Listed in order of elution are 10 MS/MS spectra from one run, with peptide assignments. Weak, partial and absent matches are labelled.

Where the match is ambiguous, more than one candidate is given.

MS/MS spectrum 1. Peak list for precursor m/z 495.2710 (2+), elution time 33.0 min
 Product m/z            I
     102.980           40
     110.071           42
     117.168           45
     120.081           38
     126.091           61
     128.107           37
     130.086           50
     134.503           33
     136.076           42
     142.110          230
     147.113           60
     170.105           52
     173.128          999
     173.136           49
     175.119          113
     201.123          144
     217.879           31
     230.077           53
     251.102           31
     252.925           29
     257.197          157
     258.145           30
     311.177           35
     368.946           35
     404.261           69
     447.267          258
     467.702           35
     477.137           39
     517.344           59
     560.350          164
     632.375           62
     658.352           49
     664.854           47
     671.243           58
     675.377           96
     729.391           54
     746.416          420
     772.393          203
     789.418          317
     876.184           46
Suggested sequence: SLNDITK[Carbamyl]R
Confidence: probable, 90%
Modifications: carbamylation on K7 | Bonds covered: 5 of 7 | Protein match: ATP synthase peripheral stalk subunit OSCP, mitochondrial (Atp5po, Q9DB20) | Position in protein: 91-98 | Stretches of unproven order: S1-L2, T6-K7
Matched peaks: {"a2": 173.128, "y1": 175.119, "b2": 201.123, "internal ND": 230.077, "y3": 447.267, "y4": 560.350, "y5-NH3": 658.352, "y5": 675.377, "y6-NH3": 772.393, "y6": 789.418}

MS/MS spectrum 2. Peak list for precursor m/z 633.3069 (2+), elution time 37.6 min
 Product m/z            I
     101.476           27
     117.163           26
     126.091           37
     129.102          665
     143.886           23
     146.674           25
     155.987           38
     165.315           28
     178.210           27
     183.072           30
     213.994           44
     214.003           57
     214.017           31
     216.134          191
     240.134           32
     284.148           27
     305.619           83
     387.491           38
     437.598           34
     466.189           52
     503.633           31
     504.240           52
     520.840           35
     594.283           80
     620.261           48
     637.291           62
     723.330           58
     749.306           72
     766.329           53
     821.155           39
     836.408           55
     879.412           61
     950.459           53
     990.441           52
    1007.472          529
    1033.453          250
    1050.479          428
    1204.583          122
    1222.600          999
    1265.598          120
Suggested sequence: SKGNLEK[Carbamyl]MC[Carbamidomethyl]R
Confidence: probable, 85%
Modifications: carbamylation on K7 and carbamidomethylation on C9 | Bonds covered: 5 of 9 | Protein match: Myosin-1 (Myh1, Q5SX40) | Position in protein: 1248-1257 | Stretches of unproven order: S1-K2, G3-N4, M8-R10
Matched peaks: {"b2": 216.134, "y3": 466.189, "y4-NH3": 620.261, "y4": 637.291, "y5-NH3": 749.306, "y5": 766.329, "y6": 879.412, "y8-NH3": 1033.453, "y8": 1050.479, "p": 1265.598}

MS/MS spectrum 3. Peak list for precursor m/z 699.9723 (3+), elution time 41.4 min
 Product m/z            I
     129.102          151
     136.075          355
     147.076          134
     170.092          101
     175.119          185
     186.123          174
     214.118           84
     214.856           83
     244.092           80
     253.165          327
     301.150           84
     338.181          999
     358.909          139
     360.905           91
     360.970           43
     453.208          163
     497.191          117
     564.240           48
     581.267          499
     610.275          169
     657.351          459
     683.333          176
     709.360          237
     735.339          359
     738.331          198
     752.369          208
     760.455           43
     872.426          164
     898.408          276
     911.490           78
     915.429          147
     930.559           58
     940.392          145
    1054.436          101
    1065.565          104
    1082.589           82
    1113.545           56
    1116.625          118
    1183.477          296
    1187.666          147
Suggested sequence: NMNHIQSDNEYK[Acetyl]QDYR via the M+1 peak
Confidence: probable, 95%
Modifications: acetylation on K12 | Bonds covered: 10 of 15 | Protein match: Nebulin (Neb, A0A571BF58) | Position in protein: 2153-2168 | Stretches of unproven order: N1-H4, S7-D8, Y11-K12
Matched peaks: {"imm(Y)": 136.075, "y1": 175.119, "internal NE": 244.092, "y2": 338.181, "y3": 453.208, "b4": 497.191, "y4-NH3": 564.240, "y4": 581.267, "b5": 610.275, "b6": 738.331, "b8": 940.392, "b9": 1054.436, "b10": 1183.477}

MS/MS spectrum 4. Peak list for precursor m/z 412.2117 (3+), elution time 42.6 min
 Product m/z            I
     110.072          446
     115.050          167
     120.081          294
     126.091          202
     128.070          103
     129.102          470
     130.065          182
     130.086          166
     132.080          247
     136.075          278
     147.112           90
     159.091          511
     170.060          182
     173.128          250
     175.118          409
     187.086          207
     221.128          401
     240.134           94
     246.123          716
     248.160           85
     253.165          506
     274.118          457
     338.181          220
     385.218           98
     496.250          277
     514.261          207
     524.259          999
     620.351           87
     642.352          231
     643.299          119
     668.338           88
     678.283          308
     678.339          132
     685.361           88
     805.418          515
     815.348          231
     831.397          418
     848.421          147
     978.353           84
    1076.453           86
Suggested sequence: ISWYK[Acetyl]EHTK via the M+1 peak
Confidence: favoured, 80%
Alternatives: [Acetyl]-ISWYKEHTK via the M+1 peak (outside chance, 20%)
The fragments leave the site open.
Protein match: Titin (Ttn, A2ASS6) | Position in protein: 7939-7947
Matched peaks (top candidate): {"imm(H)": 110.072, "imm(K(ac)-NH3)": 126.091, "y1-H2O": 129.102, "y1-NH3": 130.086, "imm(Y)": 136.075, "y1": 147.112, "imm(W)": 159.091, "a2": 173.128, "y2": 248.160, "y3": 385.218, "y4-H2O": 496.250, "y4": 514.261, "b6-H2O": 831.397}

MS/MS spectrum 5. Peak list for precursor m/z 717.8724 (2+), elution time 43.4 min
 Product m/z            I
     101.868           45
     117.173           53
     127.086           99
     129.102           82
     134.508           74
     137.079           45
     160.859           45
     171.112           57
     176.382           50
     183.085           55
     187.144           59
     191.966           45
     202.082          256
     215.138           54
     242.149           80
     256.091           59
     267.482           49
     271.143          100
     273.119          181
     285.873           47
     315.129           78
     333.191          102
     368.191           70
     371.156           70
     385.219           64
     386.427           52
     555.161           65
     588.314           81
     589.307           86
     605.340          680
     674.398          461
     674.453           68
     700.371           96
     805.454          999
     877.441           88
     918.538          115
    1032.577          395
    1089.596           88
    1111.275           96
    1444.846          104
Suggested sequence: SNAENISIPK[Acetyl]YR via the M+1 peak
Confidence: secure, 99%
Modifications: acetylation on K10 | Bonds covered: 6 of 11 | Protein match: Nebulin (Neb, A0A571BF58) | Position in protein: 4652-4663 | Stretches of unproven order: S1-N2, S7-I8, P9-R12
Matched peaks: {"b2": 202.082, "b3-NH3": 256.091, "b3": 273.119, "internal NAE": 315.129, "y4-NH3": 588.314, "y4": 605.340, "y6": 805.454, "y7": 918.538, "y8": 1032.577}

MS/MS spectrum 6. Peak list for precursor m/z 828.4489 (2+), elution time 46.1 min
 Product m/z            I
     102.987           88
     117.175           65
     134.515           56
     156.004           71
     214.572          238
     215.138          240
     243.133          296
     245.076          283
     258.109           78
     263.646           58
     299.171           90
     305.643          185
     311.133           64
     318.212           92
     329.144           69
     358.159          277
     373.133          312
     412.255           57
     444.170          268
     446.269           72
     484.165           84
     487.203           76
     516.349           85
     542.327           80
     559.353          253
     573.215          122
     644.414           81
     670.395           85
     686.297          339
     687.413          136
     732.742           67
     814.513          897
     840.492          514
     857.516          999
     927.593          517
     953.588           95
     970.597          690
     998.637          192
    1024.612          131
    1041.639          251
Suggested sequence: IEDEQAIGIQLQK[Carbamyl]K
Confidence: probable, 85%
Modifications: carbamylation on K13 | Bonds covered: 10 of 13 | Protein match: Myosin-2 (Myh2, G3UW82) | Position in protein: 1101-1114 | Stretches of unproven order: I1-E2, G8-I9, K13-K14
Matched peaks: {"a2": 215.138, "b2": 243.133, "internal ED": 245.076, "internal EQ": 258.109, "internal GIQ": 299.171, "internal EQA-H2O": 311.133, "y2": 318.212, "internal EQA": 329.144, "b3": 358.159, "internal DEQ": 373.133, "internal IGIQ": 412.255, "internal DEQA": 444.170, "y3": 446.269, "b4": 487.203, "y4-NH3": 542.327, "y4": 559.353, "b6": 686.297, "y5": 687.413, "y7-NH3": 840.492, "y7": 857.516, "y8": 970.597, "y9-NH3": 1024.612, "y9": 1041.639}

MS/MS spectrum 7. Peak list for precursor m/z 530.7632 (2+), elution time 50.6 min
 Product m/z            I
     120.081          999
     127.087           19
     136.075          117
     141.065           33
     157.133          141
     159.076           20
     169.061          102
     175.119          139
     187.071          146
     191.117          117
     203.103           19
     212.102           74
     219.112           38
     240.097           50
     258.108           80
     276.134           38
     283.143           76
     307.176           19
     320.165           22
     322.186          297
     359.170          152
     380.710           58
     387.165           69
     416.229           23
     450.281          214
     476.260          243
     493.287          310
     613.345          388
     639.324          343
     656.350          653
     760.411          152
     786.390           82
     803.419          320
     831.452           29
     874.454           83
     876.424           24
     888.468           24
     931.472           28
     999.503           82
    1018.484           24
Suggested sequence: EGAFYK[Carbamyl]FR
Confidence: probable, 90%
Modifications: carbamylation on K6 | Bonds covered: 7 of 7 | Protein match: Titin (Ttn, A2ASS6) | Position in protein: 18276-18283 | Stretches of unproven order: none
Matched peaks: {"imm(F)": 120.081, "imm(Y)": 136.075, "a2": 159.076, "b2-H2O": 169.061, "y1": 175.119, "b2": 187.071, "internal AF-CO": 191.117, "internal AF": 219.112, "b3-H2O": 240.097, "b3": 258.108, "internal GAF": 276.134, "y4-NH3(2+)": 320.165, "y2": 322.186, "b4-H2O": 387.165, "y3-NH3": 476.260, "y3": 493.287, "y4-NH3": 639.324, "y4": 656.350, "y5-NH3": 786.390, "y5": 803.419, "y6": 874.454, "y7": 931.472}

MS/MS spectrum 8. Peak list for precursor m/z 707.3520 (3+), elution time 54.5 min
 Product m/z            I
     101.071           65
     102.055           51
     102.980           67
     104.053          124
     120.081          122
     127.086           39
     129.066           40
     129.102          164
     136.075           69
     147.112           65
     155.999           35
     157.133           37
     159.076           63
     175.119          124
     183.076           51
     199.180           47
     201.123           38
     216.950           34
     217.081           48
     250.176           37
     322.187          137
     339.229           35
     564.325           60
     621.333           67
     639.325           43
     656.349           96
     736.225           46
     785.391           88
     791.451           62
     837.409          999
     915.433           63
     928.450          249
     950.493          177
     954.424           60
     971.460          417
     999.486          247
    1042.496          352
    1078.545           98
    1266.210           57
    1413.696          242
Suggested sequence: TRYTVTDLQAGEEYK[Carbamyl]FR
Confidence: probable, 90%
Modifications: carbamylation on K15 | Bonds covered: 9 of 16 | Protein match: Titin (Ttn, A2ASS6) | Position in protein: 30100-30116 | Stretches of unproven order: T1-V5, T6-D7, G11-E12, Y14-K15
Matched peaks: {"imm(Q)": 101.071, "imm(E)": 102.055, "imm(F)": 120.081, "internal AG": 129.066, "imm(Y)": 136.075, "y1": 175.119, "internal TV": 201.123, "internal TD": 217.081, "y2": 322.187, "b5": 621.333, "y4-NH3": 639.325, "y4": 656.349, "y5": 785.391, "b7": 837.409, "b8": 950.493, "y7-NH3": 954.424, "y7": 971.460, "y8": 1042.496, "b9": 1078.545}

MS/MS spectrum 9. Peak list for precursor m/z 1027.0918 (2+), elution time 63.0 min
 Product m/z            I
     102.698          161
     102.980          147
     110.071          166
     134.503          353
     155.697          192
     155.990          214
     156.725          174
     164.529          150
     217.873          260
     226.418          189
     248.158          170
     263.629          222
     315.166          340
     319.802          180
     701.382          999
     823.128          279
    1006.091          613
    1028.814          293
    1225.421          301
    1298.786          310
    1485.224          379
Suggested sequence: NSILWVK[Acetyl]LNKIPIQDTK via the M+1 peak
Confidence: outside chance, 35%
Alternatives: NSILWVKLNK[Acetyl]IPIQDTK via the M+1 peak (outside chance, 20%)
The fragments leave the site open.
Matched peaks (top candidate): {"y2": 248.158, "b3": 315.166, "y6": 701.382}

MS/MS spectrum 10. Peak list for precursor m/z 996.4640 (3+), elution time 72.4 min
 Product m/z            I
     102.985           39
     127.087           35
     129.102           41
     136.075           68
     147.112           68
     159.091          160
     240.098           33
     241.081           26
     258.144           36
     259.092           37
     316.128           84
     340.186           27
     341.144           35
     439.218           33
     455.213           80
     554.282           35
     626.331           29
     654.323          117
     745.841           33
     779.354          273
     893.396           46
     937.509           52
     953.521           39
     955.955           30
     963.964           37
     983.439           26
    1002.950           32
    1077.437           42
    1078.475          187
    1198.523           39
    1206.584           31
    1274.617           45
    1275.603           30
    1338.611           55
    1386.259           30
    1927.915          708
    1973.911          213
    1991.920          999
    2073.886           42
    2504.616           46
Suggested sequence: QQ[Deamidated]EEEPEIDVWELLK[Acetyl]NANPNEYEK
Confidence: uncertain, 45%
Alternatives: QQEEEPEIDVWELLK[Acetyl]NANPNEYEK via the M+1 peak (outside chance, 35%); Q[Deamidated]QEEEPEIDVWELLK[Acetyl]NANPNEYEK (outside chance, 10%)
Either deamidation, or the instrument picked a heavier isotope.
Protein match: Myosin-binding protein C, slow-type (Mybpc1, A0A571BEN1) | Position in protein: 188-211
Matched peaks (top candidate): {"y1-H2O": 129.102, "imm(Y)": 136.075, "y1": 147.112, "imm(W)": 159.091, "b2-H2O": 240.098, "b2-NH3": 241.081, "y2-H2O": 258.144, "internal PEI": 340.186, "internal PNE": 341.144, "y3": 439.218, "internal PEID": 455.213, "internal PEIDV": 554.282, "y6": 779.354, "y7": 893.396, "y9": 1078.475}

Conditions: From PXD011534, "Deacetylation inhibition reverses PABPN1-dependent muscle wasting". Organism: Mus musculus. Sample details: genotype: PABPN1 knockdown (shRNA); extract: acetyl-lysine peptide enrichment. Protease: trypsin. Spectrometer: Q Exactive.